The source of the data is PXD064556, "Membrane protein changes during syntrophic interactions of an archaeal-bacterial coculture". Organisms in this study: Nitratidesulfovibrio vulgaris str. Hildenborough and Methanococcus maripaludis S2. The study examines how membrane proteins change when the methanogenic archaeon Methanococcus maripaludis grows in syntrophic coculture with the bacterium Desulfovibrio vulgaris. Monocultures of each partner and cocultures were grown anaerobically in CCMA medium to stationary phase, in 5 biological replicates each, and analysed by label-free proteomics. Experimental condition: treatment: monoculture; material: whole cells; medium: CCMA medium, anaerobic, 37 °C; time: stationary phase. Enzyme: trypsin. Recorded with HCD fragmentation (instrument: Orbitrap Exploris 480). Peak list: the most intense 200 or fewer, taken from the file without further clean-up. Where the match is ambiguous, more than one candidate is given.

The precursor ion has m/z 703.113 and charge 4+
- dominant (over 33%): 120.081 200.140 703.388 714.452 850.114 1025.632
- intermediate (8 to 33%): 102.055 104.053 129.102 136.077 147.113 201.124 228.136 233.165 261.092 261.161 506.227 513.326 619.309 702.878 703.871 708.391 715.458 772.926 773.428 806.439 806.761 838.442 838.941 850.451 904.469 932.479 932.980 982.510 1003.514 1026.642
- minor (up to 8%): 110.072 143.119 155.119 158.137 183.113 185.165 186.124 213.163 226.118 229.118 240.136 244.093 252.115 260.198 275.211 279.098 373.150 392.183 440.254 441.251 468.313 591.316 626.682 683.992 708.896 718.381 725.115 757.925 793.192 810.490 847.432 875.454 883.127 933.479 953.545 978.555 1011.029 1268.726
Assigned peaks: 147.113 is y1 | 275.211 is y2 | 714.452 is y6 | 1025.632 is y9 | 513.326 is y9(2+) | 1268.726 is y11 | 708.391 is y12(2+) | 772.926 is y13(2+) | 838.442 is y14(2+) | 932.479 is y16(2+) | 228.136 is b2 | 506.227 is b4 | 619.309 is b5 | 718.381 is b6 | 847.432 is b7 | 1003.514 is b9 | 129.102 is y1-18 | 200.140 is a2 | 591.316 is a5 | 185.165 is int. IV-28 | 201.124 is int. DI-28 | 213.163 is int. IV | 226.118 is int. PQ | 229.118 is int. DI | 244.093 is int. NE | 261.092 is int. ME | 279.098 is int. YD | 392.183 is int. IYD | 440.254 is int. TIPQ | 102.055 is imm(E) | 104.053 is imm(M) | 120.081 is imm(F) | 136.077 is imm(Y) | 708.896 is y12(2+)+i | 715.458 is y6+i | 773.428 is y13(2+)+i | 838.941 is y14(2+)+i | 932.980 is y16(2+)+i | 933.479 is y16(2+)+2i | 1026.642 is y9+i
Putative peptide: NIYDIVEVGMMEFNEPTIPQTIKK
Certainty: 0.99
Alternatives: nothing close
Modifications: none; Formula: C126H201N29O39S2; Theoretical neutral mass: 2808.4078 Da; Explained intensity: 58%; Bonds covered: 15 of 23; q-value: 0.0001; Stretches of unproven order: N1-I2, Y3-D4, N14-E15, P16-I18, P19-I22